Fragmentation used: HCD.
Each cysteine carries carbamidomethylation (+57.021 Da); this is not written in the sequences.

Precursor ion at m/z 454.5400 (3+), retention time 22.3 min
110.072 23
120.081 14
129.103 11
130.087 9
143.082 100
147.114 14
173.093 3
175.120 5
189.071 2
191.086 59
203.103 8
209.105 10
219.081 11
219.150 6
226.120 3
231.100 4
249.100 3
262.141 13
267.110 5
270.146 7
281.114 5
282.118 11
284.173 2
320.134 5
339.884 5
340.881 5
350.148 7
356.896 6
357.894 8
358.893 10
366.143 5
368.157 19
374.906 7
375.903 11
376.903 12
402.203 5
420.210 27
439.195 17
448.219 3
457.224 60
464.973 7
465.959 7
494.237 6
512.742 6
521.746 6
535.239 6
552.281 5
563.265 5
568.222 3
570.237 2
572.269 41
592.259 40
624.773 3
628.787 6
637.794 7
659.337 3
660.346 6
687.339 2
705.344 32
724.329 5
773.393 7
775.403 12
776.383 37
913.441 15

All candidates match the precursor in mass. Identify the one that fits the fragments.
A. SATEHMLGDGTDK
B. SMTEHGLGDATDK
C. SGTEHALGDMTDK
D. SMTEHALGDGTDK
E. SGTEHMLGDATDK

SMTEHALGDGTDK, candidate D. Matches among the b and y ions: 7 for A, 9 for B, 4 for C, 13 for D and 4 for E.

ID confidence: 0.99
Assignments:
- 110.072: Imm-H
- 129.103: y1-H2O
- 130.087: y1-NH3
- 147.114: y1
- 173.093: y3-H2O^2
- 191.086: a2
- 203.103: int(TE-CO)
- 209.105: int(HA)
- 219.081: b2
- 231.100: int(TE)
- 249.100: int(EH-H2O)
- 262.141: y2
- 267.110: int(EH)
- 320.134: b6-H2O^2
- 350.148: int(TEH-H2O)
- 368.157: int(TEH)
- 402.203: y4-H2O
- 420.210: y4
- 439.195: int(TEHA)
- 448.219: y9-H2O^2
- 457.224: y9^2
- 512.742: y10-H2O^2
- 521.746: y10^2
- 535.239: y5
- 563.265: y11-H2O^2
- 568.222: b5-H2O
- 572.269: y11^2
- 592.259: y6
- 628.787: y12-H2O^2
- 637.794: y12^2
- 687.339: y7-H2O
- 705.344: y7
- 776.383: y8
- 913.441: y9